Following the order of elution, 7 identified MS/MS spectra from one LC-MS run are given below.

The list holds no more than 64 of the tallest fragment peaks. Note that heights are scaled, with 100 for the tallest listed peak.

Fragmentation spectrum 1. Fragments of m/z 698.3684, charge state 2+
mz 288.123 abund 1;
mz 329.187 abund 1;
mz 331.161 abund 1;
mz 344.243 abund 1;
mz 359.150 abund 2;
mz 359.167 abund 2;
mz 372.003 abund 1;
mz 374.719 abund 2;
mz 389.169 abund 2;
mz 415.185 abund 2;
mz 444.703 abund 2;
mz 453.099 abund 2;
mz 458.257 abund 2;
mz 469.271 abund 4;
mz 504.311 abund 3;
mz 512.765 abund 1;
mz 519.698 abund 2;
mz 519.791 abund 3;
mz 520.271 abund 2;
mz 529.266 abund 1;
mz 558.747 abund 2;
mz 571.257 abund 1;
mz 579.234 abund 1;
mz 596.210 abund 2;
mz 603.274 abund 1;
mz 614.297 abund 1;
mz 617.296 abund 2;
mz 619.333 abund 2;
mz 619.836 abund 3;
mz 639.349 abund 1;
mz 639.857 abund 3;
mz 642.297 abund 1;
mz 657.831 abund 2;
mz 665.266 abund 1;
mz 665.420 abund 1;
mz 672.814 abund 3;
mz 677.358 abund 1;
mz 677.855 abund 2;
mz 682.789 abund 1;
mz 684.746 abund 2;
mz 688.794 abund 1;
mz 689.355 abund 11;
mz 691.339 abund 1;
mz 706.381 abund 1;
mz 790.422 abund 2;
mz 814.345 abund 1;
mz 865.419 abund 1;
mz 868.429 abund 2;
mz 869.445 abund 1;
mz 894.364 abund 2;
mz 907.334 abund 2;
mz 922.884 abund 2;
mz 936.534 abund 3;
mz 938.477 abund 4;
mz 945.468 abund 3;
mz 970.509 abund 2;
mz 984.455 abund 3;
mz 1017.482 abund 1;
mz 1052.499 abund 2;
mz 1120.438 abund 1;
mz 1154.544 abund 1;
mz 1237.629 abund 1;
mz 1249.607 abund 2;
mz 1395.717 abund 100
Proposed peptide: ASAETPRPQPVDK
Estimated confidence: 0.90
Intensity explained: 58% | Taxon: Homo sapiens
Ions assigned:
331.161  a(4)
359.150  b(4)
458.257  y(4)
619.333  y(11)^2
619.836  y(11)^2 iso1
689.355  p-H2O^2
936.534  y(8)
938.477  b(9)
1249.607  b(12)
1395.717  p

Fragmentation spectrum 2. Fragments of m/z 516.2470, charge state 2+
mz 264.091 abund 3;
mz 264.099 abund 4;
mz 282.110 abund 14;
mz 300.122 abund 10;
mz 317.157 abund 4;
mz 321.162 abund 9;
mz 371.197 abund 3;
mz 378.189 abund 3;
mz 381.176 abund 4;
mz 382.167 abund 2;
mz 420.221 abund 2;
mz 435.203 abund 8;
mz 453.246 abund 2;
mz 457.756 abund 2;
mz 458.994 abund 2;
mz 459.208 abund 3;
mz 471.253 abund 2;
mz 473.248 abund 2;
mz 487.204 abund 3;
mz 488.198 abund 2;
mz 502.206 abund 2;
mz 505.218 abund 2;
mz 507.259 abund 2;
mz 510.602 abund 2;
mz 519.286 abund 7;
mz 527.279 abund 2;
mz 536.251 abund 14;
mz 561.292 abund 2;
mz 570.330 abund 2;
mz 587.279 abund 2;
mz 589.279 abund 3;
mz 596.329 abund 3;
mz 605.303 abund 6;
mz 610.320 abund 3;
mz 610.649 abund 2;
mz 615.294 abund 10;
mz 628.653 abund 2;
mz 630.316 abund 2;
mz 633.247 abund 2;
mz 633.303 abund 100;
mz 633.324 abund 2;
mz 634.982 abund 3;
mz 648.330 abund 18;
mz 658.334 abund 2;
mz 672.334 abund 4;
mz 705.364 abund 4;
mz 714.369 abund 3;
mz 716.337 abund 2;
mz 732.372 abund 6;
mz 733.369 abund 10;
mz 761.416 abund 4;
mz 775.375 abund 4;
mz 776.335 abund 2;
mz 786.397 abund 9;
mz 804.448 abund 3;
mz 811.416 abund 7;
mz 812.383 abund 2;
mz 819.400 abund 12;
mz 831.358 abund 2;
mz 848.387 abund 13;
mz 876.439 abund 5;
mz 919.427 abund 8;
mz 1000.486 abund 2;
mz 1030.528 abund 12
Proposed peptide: DPSVPTGGC(pam)K
Estimated confidence: 0.99
Intensity explained: 49% | Taxon: Homo sapiens
Ions assigned:
282.110  b(3)-H2O
300.122  b(3)
317.157  y(6)^2
321.162  y(2)
381.176  b(4)-H2O
435.203  y(4)
536.251  y(5)
615.294  y(6)-H2O
633.303  y(6)
714.369  y(7)-H2O
732.372  y(7)
819.400  y(8)

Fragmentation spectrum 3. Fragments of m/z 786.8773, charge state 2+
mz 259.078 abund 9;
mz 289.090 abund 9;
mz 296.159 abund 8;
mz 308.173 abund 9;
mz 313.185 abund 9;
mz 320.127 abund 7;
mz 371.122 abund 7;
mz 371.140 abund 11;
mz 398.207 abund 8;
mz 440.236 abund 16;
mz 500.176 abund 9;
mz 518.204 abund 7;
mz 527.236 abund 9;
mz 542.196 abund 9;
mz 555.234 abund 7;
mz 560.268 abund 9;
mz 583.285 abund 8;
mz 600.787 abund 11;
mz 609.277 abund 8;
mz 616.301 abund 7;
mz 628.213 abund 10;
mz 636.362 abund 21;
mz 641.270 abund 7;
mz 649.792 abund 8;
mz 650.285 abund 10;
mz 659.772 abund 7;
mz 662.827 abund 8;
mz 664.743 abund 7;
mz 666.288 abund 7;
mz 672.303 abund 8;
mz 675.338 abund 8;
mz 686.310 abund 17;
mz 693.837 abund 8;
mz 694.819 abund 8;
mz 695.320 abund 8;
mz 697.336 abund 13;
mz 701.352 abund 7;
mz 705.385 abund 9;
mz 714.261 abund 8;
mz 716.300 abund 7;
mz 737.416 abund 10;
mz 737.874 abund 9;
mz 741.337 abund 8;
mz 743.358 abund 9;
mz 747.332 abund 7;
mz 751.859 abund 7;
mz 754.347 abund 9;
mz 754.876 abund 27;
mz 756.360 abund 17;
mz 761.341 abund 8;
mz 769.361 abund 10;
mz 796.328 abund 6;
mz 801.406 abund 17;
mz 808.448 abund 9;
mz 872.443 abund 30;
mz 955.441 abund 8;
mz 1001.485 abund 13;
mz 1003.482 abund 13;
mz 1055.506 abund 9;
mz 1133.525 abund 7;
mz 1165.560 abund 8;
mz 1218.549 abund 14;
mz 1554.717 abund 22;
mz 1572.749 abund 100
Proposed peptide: ALGNSEEATM(ox)LQHR
Estimated confidence: 0.90
Intensity explained: 40% | Taxon: Homo sapiens
Ions assigned:
440.236  y(3)
555.234  b(6)-NH3
609.277  y(10)^2
636.362  y(5)-CH4SO
686.310  y(12)-NH3^2
694.819  y(12)^2
695.320  y(12)^2 iso1
754.347  b(8)-H2O
754.876  p-CH4SO^2
801.406  y(6)
808.448  y(7)-CH4SO
872.443  y(7)
1001.485  y(8)
1133.525  b(11)
1572.749  p

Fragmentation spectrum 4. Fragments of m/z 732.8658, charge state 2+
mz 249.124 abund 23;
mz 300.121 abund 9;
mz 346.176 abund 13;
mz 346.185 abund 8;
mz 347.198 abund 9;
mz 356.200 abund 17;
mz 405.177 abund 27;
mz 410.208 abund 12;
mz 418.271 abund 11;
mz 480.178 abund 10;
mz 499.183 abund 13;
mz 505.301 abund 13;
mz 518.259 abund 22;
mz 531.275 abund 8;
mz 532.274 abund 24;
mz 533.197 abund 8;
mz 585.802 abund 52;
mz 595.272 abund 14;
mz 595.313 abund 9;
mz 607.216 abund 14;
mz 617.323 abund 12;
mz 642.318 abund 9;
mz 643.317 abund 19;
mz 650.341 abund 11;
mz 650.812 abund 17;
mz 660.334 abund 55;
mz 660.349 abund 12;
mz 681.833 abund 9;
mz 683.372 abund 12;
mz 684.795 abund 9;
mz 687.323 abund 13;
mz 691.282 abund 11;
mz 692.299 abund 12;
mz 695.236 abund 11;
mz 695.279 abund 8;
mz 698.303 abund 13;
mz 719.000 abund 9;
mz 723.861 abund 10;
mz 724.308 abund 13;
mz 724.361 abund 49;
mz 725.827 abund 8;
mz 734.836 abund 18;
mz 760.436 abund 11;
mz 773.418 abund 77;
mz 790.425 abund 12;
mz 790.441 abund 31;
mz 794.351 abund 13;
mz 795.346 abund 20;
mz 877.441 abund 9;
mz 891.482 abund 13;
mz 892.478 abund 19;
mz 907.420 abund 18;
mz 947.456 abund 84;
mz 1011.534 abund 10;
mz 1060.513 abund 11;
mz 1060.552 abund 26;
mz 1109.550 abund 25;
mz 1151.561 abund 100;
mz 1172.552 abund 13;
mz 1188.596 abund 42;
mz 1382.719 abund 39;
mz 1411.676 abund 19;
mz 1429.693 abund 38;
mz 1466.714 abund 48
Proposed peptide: FEQLC(pam)LQQQEK
Estimated confidence: 0.99
Intensity explained: 42% | Taxon: Homo sapiens
Ions assigned:
249.124  a(2)
405.177  b(3)
518.259  b(4)
532.274  y(4)
585.802  y(9)-H2O^2
642.318  y(5)-H2O
643.317  y(5)-NH3
650.812  y(10)-NH3^2
660.334  y(5)
692.299  b(5)
723.861  p-H2O^2
724.361  p-NH3^2
773.418  y(6)
947.456  y(7)
1060.552  y(8)
1172.552  b(9)-NH3
1188.596  y(9)

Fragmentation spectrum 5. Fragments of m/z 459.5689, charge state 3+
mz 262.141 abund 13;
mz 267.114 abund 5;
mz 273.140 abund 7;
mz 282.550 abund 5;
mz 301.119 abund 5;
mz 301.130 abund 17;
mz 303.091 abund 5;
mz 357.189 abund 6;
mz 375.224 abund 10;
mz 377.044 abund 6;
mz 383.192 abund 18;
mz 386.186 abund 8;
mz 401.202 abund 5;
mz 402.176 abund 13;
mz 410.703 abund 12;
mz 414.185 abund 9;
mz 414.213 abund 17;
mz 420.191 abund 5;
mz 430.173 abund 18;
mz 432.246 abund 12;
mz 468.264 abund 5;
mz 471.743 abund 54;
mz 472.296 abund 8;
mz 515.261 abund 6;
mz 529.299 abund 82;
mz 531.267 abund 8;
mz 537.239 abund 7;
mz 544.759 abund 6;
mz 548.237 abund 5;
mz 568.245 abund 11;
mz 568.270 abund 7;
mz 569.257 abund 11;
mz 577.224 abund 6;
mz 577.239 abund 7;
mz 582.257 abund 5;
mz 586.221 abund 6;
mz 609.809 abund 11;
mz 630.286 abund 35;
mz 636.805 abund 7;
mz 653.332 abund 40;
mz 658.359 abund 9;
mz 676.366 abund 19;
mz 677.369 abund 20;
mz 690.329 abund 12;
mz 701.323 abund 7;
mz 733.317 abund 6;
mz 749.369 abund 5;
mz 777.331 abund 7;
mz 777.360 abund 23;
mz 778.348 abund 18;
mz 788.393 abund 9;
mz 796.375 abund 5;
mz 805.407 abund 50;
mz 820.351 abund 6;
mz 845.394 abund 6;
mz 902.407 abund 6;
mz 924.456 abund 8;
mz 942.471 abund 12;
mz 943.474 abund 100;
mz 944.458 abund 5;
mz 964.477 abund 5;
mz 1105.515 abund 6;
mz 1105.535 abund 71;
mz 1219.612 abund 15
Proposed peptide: ASLYHEFPGLDK
Estimated confidence: 0.99
Intensity explained: 51% | Taxon: Homo sapiens
Ions assigned:
262.141  y(2)
301.130  int YH
375.224  y(3)
383.192  int PGLD
414.213  int LYH
430.173  int YHE
432.246  y(4)
471.743  y(8)^2
529.299  y(5)
544.759  y(9)-NH3^2
577.239  int YHEF
609.809  y(10)^2
653.332  y(11)^2
658.359  y(6)-H2O
676.366  y(6)
701.323  b(6)
788.393  y(7)-NH3
805.407  y(7)
924.456  y(8)-H2O
942.471  y(8)
1105.535  y(9)

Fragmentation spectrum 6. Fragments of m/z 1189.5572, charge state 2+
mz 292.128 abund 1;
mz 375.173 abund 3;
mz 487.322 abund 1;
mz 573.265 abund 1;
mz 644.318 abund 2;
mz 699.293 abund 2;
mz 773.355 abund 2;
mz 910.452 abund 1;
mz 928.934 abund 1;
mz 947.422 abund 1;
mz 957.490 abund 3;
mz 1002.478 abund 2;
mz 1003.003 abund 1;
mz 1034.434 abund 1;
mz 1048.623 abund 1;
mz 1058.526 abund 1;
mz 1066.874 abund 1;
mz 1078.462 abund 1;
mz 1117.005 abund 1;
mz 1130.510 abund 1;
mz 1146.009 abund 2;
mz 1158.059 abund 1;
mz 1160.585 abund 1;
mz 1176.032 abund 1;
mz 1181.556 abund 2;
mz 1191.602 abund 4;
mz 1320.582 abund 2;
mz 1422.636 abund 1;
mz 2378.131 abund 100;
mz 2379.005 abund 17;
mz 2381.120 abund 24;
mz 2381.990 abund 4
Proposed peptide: M(ox)QVPTAEEMSSLTPESSPELAK
Estimated confidence: 0.90
Intensity explained: 9% | Taxon: Homo sapiens
Ions assigned:
375.173  b(3)
573.265  b(5)
644.318  b(6)
773.355  b(7)
957.490  y(9)
1002.478  y(19)^2
1058.526  y(10)
1320.582  b(12)

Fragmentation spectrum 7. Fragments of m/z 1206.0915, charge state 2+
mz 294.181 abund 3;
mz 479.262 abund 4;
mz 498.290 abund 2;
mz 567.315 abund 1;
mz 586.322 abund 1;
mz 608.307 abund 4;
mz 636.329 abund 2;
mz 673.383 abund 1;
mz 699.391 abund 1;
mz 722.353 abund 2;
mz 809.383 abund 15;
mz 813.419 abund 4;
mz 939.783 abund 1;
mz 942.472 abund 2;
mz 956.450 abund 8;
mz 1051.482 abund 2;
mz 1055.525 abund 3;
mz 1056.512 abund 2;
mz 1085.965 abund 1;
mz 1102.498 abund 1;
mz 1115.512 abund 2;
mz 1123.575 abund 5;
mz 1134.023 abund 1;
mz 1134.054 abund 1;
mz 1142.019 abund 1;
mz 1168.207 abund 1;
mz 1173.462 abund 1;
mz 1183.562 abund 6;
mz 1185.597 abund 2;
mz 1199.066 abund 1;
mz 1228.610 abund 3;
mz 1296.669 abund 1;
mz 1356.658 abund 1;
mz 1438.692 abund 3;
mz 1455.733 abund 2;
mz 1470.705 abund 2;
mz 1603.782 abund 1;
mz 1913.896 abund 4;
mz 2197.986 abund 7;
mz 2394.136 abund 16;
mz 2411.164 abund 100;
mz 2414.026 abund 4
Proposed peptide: IVVADSNNQC(pam)IQVFSNEGQFK
Estimated confidence: 0.99
Intensity explained: 76% | Taxon: Homo sapiens
Ions assigned:
294.181  y(2)
479.262  y(4)
498.290  b(5)
567.315  b(6)-H2O
608.307  y(5)
722.353  y(6)
809.383  y(7)
813.419  b(8)
956.450  y(8)
1055.525  y(9)
1115.512  b(10)
1183.562  y(10)
1228.610  b(11)
1296.669  y(11)
1356.658  b(12)
1438.692  b(13)-NH3
1455.733  b(13)
1470.705  y(12)
1913.896  y(16)
2411.164  p

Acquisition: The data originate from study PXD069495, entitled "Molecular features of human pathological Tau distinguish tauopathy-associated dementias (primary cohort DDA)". The sample was obtained from Homo sapiens. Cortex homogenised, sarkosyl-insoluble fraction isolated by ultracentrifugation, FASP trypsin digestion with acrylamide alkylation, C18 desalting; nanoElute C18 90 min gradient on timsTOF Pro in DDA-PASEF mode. Sample details: material: cerebral cortex; clinical group: chronic traumatic encephalopathy; extract: sarkosyl-insoluble fraction. The digest was prepared with trypsin. The measurements were made on timsTOF Pro.